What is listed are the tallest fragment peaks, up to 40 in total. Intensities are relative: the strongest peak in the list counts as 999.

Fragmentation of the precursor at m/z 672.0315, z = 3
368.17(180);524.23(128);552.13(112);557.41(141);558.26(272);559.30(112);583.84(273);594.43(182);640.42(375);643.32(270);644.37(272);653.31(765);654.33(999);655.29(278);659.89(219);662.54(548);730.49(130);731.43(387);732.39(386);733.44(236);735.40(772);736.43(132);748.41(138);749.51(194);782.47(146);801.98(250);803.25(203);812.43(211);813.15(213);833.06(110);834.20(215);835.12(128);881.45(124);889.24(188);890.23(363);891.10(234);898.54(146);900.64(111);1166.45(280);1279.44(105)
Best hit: SFWMTLLTDALPLLEQK(+8.01) (90%)
Formula: C88[13C]6H148N18[15N]2O26S | Intensity explained: 37% | From protein: Nuclear pore complex protein Nup85 (NUP85, Q9BW27) | Position in protein: 572-588 | Neutral mass: 2013.073 Da | Order taken from the database: S1-F2, W3-M4, L6-A10, P12-L14, E15-K17
Identified fragments:
735.40  y6
653.31  b5
640.42  b11++
890.23  y15++
1166.45  b10
583.84  b10++
801.98  b14++
368.17  y6++
748.41  b6-H2O
736.43  y6 iso1
524.23  a4
552.13  b4
1279.44  b11

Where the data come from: Species: Homo sapiens. Sample conditions: strain: 293T; material: cell lysate; extract: streptavidin affinity purification. The protein sample was treated with trypsin for digestion. Measurements were performed with LTQ Orbitrap Velos as the instrument. Fragment m/z values are accurate only to about 0.5.